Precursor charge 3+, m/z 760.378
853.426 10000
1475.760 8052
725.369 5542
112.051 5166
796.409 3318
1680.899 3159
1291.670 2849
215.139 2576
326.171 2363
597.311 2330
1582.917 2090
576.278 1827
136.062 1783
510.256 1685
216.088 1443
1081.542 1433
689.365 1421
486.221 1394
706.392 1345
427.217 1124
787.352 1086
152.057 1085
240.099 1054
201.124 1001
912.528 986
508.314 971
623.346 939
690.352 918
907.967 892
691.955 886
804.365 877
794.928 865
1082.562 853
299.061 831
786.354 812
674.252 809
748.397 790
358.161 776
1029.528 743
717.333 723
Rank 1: QLGS[Phospho]PQLPSPLDIGAGAGEVHR
Confidence: 0.90
Calculated monoisotopic mass: 2278.1107 Da | Share of listed intensity explained: 55% | Cleavages seen: 8 of 21 | Source protein: E3 ubiquitin-protein ligase UNKL (A0A913X8F1) | Protein positions: 574-595 | Order taken from the database: Q1-Q6, P8-S9, P10-L11, D12-I13, G16-A17, G18-R22
Peak annotations:
- 597.31: y5
- 725.37: y7
- 796.41: y8
- 853.43: y9
- 427.22: y9++
- 1081.54: y11
- 1291.67: y13
- 1475.76: y15
- 794.93: y16++
- 804.37: b7
- 674.25: b6-NH3
- 706.39: b7-H3PO4
- 786.35: b7-H2O
- 326.17: internal PLD
- 510.26: internal PSPLD

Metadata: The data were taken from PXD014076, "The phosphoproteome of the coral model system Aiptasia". The analysed material came from Exaiptasia diaphana. Urea lysis, FASP trypsin/Lys-C digestion, high pH reversed-phase fractionation, TiO2 phosphopeptide enrichment, nanoLC on C18 with Q Exactive HF (DDA) or Orbitrap Fusion Lumos (DIA). The digesting enzyme was trypsin. The software merged each recognised isotope cluster into one peak at charge 1.